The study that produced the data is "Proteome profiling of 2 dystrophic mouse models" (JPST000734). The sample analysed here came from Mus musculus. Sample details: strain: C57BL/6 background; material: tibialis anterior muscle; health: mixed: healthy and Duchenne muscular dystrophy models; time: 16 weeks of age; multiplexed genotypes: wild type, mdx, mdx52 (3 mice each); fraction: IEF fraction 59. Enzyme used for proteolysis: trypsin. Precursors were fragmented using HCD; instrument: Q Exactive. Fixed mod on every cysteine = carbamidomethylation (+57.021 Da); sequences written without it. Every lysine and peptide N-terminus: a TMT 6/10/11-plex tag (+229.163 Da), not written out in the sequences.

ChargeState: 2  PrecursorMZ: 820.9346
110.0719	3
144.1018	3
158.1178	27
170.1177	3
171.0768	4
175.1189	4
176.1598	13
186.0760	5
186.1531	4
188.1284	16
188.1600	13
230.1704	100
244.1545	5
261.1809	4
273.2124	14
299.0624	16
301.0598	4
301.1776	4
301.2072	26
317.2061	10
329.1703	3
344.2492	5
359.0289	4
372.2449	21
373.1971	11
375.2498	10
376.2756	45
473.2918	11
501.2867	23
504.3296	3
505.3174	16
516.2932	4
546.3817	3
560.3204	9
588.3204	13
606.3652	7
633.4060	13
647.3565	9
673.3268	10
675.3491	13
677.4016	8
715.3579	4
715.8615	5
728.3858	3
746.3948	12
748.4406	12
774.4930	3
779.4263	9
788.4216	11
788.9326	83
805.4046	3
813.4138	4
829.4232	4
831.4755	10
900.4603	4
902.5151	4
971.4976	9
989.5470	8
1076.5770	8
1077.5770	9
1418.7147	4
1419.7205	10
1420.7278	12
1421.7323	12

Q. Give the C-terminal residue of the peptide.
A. Lysine, written K.

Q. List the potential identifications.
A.
1. AAESSAM(+15.99)AATEK (99%)

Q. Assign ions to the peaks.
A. {"230.1704": "whole tag", "273.2124": "a1", "301.2072": "b1", "344.2492": "a2", "372.2449": "b2", "376.2756": "y1", "473.2918": "a3", "501.2867": "b3", "505.3174": "y2", "560.3204": "a4", "588.3204": "b4", "606.3652": "y3", "647.3565": "a5", "675.3491": "b5", "677.4016": "y4", "746.3948": "b6", "748.4406": "y5", "788.9326": "prec-CH4SO(2+)", "829.4232": "b7-CH4SO", "831.4755": "y6-CH4SO", "900.4603": "b8-CH4SO", "902.5151": "y7-CH4SO", "971.4976": "b9-CH4SO", "989.5470": "y8-CH4SO", "1076.5770": "y9-CH4SO", "1077.5770": "y9-CH4SO 13C"}